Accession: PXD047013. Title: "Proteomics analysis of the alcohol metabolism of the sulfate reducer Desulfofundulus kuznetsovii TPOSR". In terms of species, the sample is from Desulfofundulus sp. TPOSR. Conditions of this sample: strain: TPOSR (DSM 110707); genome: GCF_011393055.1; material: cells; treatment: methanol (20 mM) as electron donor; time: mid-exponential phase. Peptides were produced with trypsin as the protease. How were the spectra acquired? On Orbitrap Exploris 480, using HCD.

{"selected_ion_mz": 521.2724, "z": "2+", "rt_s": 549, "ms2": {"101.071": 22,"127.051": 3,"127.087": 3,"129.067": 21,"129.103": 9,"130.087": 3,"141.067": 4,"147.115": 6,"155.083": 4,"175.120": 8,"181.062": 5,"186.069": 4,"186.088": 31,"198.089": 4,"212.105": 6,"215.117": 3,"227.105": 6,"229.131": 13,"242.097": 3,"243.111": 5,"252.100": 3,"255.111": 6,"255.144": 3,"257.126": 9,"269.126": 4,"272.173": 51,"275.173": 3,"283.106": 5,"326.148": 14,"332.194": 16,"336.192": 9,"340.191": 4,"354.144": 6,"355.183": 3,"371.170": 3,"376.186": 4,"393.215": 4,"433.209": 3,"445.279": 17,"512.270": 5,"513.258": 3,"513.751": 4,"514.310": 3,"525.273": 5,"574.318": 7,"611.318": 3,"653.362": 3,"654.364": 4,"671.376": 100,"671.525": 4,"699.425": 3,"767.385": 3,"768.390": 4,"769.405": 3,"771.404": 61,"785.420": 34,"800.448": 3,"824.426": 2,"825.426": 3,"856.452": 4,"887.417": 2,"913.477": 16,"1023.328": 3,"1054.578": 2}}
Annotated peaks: a2 101.071, b2 129.067, y1-H2O 129.103, y1-NH3 130.087, y1 147.115, b3 186.088, int(NP) 212.105, int(PE) 227.105, a4 229.131, int(GAN) 243.111, b4 257.126, y2 275.173, y3 332.194, y6(2+) 336.192, int(PEI) 340.191, b5-NH3 354.144, b5 371.170, y7(2+) 393.215, y4 445.279, precursor-H2O(2+) 512.270, int(PEIGQ) 525.273, y5 574.318, y6-H2O 653.362, y6 671.376, y7-NH3 768.390, y7 785.420, y8 856.452, y9 913.477
Candidate peptides:
#1 GAGANPEIGQK (prob. 99%)
Modified residues: none
Molecular formula: C43H72N14O16
Calculated mass: 1040.5251 Da
Explained intensity: 60%
Cleavages seen: 9 of 10
Residues the ladder does not order: G1-A2